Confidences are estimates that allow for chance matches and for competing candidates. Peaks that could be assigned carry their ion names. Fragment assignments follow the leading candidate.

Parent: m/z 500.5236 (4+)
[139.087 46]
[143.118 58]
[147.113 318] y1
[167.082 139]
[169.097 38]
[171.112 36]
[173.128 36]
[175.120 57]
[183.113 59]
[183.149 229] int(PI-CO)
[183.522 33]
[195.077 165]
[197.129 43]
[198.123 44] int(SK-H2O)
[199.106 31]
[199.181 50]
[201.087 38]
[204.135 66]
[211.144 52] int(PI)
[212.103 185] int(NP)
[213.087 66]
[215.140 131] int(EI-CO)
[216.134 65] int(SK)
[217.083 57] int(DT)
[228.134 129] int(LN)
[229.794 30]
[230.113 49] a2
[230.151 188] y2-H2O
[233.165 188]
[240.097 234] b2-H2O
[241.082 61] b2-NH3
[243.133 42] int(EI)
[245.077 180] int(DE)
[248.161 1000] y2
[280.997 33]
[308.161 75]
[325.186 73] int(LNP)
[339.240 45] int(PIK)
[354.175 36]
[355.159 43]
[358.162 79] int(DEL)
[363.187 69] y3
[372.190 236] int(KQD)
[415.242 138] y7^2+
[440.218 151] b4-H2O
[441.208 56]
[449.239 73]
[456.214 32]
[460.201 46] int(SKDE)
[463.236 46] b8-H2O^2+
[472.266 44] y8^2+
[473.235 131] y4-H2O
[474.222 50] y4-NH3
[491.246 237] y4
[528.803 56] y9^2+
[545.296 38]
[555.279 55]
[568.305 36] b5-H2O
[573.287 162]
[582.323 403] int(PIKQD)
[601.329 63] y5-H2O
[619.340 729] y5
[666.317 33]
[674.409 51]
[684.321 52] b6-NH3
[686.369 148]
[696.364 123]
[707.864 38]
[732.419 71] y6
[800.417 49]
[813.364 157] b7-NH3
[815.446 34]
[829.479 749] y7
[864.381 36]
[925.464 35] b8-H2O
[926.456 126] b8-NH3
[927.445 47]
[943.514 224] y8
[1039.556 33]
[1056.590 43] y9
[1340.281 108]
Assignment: QEISKDELLNPIKQDTK
Posterior probability: 99%
Mods: none
Chemical formula: C86H147N23O31
Explained intensity: 74%
Cleavages seen: 9 of 16
From protein: Inorganic pyrophosphatase (BJF96_g1998, A0A2J8CCJ2)
Residues: 60-76
Protein's organism: Verticillium dahliae
Observed mass: 1998.065 Da
Stretches of unproven order: Q1-L8

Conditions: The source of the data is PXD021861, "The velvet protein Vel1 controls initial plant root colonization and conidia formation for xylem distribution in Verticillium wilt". The sample was obtained from Verticillium dahliae JR2. The sample: strain: JR2; material: mycelium; medium: potato dextrose medium; time: 72 h growth; extract: GFP-Trap affinity pull-down. Digestion of the proteins employed trypsin. The peptides were measured on Q Exactive HF. The software merged each recognised isotope cluster into one peak at charge 1.